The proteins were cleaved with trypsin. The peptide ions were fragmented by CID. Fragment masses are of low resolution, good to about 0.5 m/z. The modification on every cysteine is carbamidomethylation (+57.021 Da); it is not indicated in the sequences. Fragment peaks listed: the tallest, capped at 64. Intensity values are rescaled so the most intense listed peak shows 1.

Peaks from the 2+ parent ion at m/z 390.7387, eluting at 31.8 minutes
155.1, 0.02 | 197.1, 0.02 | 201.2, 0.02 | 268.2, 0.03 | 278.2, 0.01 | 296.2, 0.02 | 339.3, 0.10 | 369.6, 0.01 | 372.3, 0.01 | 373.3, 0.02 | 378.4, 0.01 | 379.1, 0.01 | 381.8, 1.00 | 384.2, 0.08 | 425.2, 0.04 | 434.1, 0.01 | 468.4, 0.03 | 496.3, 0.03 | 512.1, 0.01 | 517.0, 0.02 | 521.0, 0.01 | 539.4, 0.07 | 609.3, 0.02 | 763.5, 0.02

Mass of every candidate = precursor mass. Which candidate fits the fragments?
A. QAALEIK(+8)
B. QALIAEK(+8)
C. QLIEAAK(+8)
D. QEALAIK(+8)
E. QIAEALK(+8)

Answer E: QIAEALK(+8).

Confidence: 0.99
Identified fragments:
- 268.2: y2
- 296.2: b3-NH3
- 339.3: y3
- 381.8: prec-H2O 2+
- 425.2: b4-NH3
- 468.4: y4
- 496.3: b5-NH3
- 539.4: y5
- 609.3: b6-NH3